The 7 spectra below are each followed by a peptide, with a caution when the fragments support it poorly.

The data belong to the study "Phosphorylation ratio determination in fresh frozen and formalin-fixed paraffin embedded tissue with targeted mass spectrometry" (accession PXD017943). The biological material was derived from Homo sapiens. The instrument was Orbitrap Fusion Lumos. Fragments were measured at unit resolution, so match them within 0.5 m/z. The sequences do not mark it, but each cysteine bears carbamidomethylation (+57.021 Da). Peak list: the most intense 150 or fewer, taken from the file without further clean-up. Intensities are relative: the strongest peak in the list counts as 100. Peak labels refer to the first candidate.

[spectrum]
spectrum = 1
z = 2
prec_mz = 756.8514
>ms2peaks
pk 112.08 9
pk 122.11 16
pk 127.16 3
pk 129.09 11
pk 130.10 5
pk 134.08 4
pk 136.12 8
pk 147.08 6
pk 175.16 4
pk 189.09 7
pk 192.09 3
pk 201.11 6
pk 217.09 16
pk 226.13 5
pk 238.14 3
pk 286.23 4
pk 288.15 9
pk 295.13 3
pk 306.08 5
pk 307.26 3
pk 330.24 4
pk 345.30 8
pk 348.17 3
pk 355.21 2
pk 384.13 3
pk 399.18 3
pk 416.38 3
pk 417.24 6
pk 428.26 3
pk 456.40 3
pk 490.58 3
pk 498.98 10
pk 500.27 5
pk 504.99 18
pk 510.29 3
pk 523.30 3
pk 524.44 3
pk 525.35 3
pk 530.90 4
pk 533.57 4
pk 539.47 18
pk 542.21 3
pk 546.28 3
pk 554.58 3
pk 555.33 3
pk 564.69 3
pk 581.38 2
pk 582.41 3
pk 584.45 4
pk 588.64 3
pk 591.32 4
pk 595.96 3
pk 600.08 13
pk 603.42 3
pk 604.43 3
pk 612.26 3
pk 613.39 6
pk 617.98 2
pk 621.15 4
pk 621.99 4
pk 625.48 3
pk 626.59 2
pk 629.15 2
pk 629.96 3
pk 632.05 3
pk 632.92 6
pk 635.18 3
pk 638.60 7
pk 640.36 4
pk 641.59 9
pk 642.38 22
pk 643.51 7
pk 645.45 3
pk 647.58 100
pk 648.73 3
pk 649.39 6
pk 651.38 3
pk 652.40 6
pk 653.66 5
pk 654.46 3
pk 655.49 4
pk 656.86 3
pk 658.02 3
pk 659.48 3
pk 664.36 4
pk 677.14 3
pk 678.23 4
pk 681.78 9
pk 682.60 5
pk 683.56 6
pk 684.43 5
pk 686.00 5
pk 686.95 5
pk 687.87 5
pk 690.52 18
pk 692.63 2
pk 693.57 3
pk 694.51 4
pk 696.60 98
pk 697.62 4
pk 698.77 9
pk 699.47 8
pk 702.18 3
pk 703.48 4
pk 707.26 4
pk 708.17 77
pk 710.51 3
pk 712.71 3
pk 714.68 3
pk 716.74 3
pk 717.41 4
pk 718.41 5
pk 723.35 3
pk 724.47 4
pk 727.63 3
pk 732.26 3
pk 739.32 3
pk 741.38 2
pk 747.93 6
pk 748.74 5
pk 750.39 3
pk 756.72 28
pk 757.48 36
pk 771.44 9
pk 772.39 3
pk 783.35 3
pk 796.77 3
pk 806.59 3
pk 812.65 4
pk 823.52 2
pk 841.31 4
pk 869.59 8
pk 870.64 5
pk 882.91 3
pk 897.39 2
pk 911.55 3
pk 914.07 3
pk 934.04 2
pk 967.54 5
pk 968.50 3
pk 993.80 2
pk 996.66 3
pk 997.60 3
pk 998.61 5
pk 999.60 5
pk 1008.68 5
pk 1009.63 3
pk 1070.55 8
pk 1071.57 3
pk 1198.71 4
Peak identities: none
Proposed peptide: not identified

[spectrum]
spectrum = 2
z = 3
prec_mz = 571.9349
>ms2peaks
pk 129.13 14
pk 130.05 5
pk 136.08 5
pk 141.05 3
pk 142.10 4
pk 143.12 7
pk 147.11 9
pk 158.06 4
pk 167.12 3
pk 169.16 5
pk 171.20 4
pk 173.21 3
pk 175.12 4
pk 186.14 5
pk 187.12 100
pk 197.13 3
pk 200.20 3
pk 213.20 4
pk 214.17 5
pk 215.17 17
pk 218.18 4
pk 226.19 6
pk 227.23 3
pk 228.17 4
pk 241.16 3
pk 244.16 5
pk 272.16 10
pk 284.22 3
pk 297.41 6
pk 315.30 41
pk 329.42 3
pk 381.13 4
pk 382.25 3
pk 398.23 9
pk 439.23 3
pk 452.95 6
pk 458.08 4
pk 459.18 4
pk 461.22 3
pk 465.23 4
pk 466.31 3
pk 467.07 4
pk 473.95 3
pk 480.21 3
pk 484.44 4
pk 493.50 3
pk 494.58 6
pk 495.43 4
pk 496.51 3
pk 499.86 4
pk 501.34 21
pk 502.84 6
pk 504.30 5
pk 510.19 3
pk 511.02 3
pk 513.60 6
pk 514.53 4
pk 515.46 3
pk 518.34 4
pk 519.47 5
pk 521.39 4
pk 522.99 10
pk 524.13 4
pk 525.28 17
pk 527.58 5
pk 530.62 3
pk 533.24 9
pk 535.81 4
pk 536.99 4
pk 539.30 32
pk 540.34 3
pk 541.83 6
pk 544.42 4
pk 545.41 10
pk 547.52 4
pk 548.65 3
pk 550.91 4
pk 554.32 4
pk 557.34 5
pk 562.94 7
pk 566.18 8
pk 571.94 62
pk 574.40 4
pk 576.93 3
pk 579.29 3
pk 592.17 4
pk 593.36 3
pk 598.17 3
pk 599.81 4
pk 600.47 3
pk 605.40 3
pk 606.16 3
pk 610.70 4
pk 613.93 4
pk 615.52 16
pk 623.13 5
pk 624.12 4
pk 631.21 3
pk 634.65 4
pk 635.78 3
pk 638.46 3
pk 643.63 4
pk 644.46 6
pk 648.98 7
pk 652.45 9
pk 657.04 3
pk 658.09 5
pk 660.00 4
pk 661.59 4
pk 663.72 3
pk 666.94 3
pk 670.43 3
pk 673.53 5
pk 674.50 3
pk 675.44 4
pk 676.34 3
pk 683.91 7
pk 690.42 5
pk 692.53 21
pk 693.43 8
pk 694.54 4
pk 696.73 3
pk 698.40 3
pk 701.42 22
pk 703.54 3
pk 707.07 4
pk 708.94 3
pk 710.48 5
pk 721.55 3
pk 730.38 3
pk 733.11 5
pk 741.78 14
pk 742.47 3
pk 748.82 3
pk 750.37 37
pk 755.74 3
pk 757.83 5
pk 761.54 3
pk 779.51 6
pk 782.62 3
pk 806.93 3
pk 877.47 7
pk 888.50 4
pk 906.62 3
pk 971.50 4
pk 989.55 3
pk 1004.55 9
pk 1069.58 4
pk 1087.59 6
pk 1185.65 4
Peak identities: y1 = 147.11 | y2 = 218.18 | y3 = 315.30 | y5 = 525.28 | y6 = 692.53 | y9 = 1004.55 | y10 = 1185.65 | y13++ = 750.37 | b2 = 215.17 | y1-H2O = 129.13 | y13-H3PO4++ = 701.42 | a2 = 187.12 | a5 = 501.34 | y13-H2O++ or y13-NH3++ = 741.78 | parent-H3PO4+++ = 539.30
Proposed peptide: TLNAET[Phospho]PKSS[Phospho]PLPAK (90%); TLNAET[Phospho]PKS[Phospho]SPLPAK (5%)

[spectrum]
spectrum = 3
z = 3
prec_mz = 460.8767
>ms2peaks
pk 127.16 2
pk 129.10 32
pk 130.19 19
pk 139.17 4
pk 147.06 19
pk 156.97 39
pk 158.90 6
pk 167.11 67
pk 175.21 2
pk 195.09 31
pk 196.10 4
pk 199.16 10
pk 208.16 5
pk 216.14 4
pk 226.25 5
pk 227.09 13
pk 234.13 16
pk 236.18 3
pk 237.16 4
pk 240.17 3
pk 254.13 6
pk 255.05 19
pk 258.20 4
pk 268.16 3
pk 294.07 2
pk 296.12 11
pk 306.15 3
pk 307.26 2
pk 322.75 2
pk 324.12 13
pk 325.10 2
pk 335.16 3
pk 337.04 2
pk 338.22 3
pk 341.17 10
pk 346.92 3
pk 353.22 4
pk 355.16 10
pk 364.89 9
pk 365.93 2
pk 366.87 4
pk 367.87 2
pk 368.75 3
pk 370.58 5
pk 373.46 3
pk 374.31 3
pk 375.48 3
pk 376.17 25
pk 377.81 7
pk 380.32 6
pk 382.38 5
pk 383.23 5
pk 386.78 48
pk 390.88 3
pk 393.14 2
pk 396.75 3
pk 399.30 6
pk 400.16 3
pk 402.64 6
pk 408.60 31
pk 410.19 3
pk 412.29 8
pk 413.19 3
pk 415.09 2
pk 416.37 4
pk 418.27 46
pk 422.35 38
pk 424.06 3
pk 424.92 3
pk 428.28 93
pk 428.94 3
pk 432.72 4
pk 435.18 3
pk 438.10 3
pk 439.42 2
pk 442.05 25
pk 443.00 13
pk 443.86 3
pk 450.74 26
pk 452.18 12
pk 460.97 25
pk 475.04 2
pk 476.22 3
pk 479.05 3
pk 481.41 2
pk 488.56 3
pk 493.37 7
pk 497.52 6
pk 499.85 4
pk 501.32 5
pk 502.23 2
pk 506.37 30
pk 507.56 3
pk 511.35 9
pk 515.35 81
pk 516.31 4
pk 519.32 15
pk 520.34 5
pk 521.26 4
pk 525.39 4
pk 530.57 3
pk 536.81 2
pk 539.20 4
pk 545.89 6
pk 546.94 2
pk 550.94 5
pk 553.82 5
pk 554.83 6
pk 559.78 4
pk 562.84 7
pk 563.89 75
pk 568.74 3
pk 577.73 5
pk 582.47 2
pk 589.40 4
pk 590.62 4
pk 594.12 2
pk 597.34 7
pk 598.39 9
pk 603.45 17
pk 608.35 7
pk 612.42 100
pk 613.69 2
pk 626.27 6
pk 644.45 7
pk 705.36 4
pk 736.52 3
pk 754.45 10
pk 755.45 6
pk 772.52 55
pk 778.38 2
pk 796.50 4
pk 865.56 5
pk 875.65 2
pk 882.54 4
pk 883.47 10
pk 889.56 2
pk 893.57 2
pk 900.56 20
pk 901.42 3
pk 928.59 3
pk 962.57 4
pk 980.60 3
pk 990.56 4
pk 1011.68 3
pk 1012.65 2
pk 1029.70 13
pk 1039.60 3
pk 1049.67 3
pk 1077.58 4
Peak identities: y1 = 147.06 | y2 = 234.13 | y4 = 422.35 | y5 = 519.32 | y7 = 772.52 | y7++ = 386.78 | y8 = 900.56 | y8++ = 450.74 | y9 = 1029.70 | y9++ = 515.35 | y10++ = 563.89 | b2 = 255.05 | y1-H2O = 129.10 | y7-H2O = 754.45 | y8-NH3 = 883.47 | y9-H2O++ = 506.37 | y11-H3PO4++ = 598.39 | b3-H3PO4 = 254.13 | b5-H3PO4 = 511.35 | b6-H3PO4 = 608.35 | b10-H3PO4++ = 525.39 | a2 = 227.09 | a3 = 324.12 | parent-H3PO4+++ = 428.28 | y5 13C = 520.34 | y8 13C = 901.42
Proposed peptide: SS[Phospho]PEQPRPSTSK (90%); S[Phospho]SPEQPRPSTSK (10%)

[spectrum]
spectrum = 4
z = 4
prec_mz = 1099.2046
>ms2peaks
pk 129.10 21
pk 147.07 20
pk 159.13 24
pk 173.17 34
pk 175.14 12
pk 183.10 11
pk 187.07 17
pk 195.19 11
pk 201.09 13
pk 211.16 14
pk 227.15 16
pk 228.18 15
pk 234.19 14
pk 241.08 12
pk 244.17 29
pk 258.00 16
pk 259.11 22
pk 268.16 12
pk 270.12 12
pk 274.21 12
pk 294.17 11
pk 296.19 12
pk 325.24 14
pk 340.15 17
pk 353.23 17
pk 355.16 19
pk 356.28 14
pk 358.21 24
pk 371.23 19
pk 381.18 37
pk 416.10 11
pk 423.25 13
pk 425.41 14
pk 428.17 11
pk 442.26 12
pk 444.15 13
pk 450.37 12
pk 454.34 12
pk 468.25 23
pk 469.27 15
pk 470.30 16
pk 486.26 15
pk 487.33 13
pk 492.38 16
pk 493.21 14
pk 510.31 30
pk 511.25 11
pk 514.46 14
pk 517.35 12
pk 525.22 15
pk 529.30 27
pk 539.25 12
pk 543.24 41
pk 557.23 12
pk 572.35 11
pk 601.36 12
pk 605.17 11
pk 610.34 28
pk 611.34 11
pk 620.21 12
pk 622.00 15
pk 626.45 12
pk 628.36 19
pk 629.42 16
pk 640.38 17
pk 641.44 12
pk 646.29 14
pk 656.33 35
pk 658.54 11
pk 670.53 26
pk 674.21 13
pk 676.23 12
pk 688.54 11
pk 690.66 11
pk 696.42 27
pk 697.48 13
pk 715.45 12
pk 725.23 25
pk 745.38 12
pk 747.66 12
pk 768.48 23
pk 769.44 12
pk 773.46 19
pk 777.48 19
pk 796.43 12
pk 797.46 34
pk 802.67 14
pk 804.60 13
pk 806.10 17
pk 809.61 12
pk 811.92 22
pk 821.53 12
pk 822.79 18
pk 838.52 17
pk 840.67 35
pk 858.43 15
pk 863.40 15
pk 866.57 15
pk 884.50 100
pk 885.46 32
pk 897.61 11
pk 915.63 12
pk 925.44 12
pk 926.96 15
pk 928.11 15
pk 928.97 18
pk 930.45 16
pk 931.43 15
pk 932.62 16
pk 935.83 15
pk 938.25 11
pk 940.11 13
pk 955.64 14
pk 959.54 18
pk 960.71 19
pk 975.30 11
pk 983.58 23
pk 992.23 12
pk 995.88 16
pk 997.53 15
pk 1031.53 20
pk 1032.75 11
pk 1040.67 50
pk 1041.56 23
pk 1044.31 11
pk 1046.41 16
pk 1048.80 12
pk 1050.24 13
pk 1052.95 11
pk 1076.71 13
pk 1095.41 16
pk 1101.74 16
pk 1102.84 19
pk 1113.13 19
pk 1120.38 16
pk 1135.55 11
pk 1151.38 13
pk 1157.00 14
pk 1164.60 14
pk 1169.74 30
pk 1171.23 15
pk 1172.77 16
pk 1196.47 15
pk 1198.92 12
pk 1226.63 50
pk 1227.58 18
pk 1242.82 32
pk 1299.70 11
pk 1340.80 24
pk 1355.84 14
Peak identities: y2 = 294.17 | y3 = 381.18 | y4 = 510.31 | y5 = 696.42 | y6 = 797.46 | y7 = 884.50 | y8 = 983.58 | y9 = 1040.67 | y10 = 1169.74 | y11 = 1226.63 | b9 = 858.43 | y16-H3PO4++ = 840.67 | b4-H2O = 371.23 | b5-H2O = 486.26 | b6-H2O = 543.24 | b7-H2O = 656.33 | b18++ or b10-H2O = 897.61 | Imm-W = 159.13 | y4 13C = 511.25 | y5 13C = 697.48 | y7 13C = 885.46 | y9 13C = 1041.56 | y11 13C = 1227.58
Proposed peptide: ETGTDGILAGSQEHDPGQGSSS[Phospho]PEQAGS[Phospho]PTEGEGVSTWESFK (40%); ETGTDGILAGSQEHDPGQGS[Phospho]SSPEQAGS[Phospho]PTEGEGVSTWESFK (10%); ETGTDGILAGS[Phospho]QEHDPGQGSSSPEQAGS[Phospho]PTEGEGVSTWESFK (10%); ETGTDGILAGSQEHDPGQGSS[Phospho]SPEQAGS[Phospho]PTEGEGVSTWESFK (10%); other (30%)

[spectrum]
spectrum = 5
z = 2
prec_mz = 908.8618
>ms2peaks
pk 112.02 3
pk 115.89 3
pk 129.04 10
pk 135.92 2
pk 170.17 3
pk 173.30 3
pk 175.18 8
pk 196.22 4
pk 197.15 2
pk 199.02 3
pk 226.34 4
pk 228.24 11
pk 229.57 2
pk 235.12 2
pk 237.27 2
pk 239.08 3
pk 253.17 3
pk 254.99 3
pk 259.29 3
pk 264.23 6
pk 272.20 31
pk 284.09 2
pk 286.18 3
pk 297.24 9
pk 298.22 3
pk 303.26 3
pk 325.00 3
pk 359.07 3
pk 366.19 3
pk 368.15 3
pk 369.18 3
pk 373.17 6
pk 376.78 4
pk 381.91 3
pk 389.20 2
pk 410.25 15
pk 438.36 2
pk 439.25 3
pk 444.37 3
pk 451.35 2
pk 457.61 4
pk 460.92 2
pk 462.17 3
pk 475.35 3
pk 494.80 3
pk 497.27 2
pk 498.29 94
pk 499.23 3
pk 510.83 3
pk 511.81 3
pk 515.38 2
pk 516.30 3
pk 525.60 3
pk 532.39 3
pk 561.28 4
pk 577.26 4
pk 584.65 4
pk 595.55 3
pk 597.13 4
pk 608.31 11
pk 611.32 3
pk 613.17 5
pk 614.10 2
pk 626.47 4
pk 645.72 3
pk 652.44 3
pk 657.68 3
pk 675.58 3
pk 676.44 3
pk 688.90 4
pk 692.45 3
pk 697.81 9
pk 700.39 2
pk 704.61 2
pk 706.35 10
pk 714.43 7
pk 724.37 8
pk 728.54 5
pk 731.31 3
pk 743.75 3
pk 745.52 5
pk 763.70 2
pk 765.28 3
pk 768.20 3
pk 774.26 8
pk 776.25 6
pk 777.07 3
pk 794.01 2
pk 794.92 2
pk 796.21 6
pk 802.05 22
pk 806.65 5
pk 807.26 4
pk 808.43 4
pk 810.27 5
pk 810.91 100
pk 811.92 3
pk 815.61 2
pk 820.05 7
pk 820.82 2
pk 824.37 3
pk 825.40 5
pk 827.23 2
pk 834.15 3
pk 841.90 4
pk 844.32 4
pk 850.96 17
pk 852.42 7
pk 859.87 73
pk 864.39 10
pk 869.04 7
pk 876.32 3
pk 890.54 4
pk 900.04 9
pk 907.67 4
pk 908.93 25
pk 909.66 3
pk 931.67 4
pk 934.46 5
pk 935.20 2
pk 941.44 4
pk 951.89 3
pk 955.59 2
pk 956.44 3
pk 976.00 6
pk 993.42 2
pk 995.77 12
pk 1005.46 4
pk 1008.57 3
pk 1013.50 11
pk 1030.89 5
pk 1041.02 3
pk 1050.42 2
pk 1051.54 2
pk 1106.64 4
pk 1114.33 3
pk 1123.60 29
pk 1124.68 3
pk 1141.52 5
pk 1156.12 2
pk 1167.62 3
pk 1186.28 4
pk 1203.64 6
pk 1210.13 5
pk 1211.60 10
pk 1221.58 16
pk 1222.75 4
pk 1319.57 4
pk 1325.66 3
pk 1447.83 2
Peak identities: y1 = 175.18 | y2 = 272.20 | y4 = 498.29 | y6 = 714.43 | b2 = 228.24 | b6 = 724.37 | b11 = 1319.57 | y11-H3PO4 = 1211.60 | b3-H3PO4 = 297.24 | b4-H3PO4 = 410.25 | b5-H3PO4 = 497.27 | b5-H2O = 577.26 | b6-H3PO4 = 626.47 | b6-H2O = 706.35 | b8-H3PO4 = 890.54 | b9-H3PO4 = 1005.46 | b10-H3PO4 = 1106.64 | b11-H3PO4 = 1221.58 | a1 = 129.04 | parent-H3PO4++ = 859.87 | parent-H2O++ = 900.04 | y4 13C = 499.23 | b11-H3PO4 13C = 1222.75
Proposed peptide: RAS[Phospho]ISEPS[Phospho]DTDPEPR (70%); RAS[Phospho]IS[Phospho]EPSDTDPEPR (10%); RAS[Phospho]ISEPSDT[Phospho]DPEPR (10%); RASIS[Phospho]EPS[Phospho]DTDPEPR (5%)

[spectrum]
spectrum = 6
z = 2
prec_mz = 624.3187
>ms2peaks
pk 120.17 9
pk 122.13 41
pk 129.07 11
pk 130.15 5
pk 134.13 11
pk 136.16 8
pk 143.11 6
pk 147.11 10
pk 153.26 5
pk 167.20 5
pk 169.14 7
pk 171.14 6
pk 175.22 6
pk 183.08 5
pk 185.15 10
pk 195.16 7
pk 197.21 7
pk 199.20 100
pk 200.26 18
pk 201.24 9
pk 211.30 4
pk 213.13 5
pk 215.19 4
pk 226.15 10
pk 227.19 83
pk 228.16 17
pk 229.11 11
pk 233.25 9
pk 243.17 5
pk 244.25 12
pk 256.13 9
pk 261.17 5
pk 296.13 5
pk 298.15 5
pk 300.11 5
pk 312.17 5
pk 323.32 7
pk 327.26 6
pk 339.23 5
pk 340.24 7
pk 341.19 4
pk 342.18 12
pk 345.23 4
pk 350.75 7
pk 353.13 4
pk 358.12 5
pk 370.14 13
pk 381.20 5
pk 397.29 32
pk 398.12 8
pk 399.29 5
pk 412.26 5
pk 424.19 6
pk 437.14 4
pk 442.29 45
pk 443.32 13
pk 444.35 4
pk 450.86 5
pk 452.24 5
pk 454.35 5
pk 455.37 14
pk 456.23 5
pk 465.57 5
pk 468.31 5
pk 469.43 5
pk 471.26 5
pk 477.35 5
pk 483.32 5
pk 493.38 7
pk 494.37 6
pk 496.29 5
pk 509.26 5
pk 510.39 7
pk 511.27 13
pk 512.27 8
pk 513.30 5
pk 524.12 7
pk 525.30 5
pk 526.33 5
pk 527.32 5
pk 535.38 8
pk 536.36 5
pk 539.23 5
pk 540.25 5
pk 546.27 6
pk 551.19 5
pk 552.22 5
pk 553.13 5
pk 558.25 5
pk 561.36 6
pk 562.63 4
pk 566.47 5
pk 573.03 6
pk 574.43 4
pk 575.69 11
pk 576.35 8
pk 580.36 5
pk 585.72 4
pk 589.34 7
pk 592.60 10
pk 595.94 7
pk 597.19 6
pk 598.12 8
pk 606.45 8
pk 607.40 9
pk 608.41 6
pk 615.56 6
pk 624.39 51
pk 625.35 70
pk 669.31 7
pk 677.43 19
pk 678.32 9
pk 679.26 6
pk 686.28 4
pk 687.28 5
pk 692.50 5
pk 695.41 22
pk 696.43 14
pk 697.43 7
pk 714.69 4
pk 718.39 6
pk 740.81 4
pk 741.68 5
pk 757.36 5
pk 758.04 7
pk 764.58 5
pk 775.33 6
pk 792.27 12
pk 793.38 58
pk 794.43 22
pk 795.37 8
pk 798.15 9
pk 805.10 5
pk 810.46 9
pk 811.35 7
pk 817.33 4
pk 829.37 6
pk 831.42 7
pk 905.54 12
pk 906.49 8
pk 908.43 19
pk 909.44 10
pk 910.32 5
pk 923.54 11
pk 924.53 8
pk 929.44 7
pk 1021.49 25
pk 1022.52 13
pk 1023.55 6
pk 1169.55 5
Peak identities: y1 = 147.11 | y3 = 345.23 | y4 = 442.29 | y7 = 793.38 | y7++ = 397.29 | y8 = 908.43 | y9 = 1021.49 | b2 = 227.19 | b4 = 455.37 | y1-H2O = 129.07 | y3-H2O = 327.26 | y5-H3PO4 = 511.27 | y5-H3PO4++ = 256.13 | y7-H3PO4 = 695.41 | y7-H2O = 775.33 | y8-H3PO4 = 810.46 | y9-H3PO4 = 923.54 | a2 = 199.20 | parent-H3PO4++ = 575.69 | y4 13C = 443.32 | b4 13C = 456.23 | y7 13C = 794.43 | y8 13C = 909.44 | y9-H3PO4 13C = 924.53 | y9 13C = 1022.52
Proposed peptide: LLLDPSS[Phospho]PPTK (90%); LLLDPS[Phospho]SPPTK (5%)

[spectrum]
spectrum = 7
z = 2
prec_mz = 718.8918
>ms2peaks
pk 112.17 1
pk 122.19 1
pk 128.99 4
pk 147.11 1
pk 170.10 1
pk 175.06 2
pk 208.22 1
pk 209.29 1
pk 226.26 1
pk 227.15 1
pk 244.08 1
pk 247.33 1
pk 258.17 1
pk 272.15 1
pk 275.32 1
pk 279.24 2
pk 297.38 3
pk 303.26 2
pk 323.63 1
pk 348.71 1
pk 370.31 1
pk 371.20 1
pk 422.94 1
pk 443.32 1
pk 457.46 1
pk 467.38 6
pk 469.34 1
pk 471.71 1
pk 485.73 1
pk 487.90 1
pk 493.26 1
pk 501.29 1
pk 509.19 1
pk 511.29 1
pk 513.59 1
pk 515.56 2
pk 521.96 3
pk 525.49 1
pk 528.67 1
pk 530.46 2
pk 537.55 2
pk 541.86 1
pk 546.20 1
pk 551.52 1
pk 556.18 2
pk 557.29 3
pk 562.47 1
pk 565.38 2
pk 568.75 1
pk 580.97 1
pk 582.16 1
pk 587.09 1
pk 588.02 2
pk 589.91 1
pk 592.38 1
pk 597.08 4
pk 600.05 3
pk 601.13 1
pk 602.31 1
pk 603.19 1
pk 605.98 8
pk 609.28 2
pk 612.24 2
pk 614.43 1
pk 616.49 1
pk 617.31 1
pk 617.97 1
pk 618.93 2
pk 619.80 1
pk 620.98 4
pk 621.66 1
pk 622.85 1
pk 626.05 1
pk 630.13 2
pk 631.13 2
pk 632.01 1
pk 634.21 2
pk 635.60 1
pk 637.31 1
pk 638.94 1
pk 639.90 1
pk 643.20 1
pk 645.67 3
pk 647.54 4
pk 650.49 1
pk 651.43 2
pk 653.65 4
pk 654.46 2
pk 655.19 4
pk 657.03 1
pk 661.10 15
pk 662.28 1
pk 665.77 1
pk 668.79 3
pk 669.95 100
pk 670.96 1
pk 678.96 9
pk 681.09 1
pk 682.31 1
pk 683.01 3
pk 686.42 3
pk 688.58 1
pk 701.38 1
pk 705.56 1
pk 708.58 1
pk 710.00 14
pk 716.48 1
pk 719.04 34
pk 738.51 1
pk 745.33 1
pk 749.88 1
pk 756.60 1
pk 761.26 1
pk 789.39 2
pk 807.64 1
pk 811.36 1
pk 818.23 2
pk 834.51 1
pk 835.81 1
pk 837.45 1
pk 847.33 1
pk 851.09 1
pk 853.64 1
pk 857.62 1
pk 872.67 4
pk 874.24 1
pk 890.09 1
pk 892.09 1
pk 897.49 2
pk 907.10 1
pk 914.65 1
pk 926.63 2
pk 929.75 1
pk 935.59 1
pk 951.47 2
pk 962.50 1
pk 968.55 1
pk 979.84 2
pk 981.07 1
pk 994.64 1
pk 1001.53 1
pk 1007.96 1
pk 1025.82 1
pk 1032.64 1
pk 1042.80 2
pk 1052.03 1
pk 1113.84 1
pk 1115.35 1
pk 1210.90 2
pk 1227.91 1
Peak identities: none
Proposed peptide: none found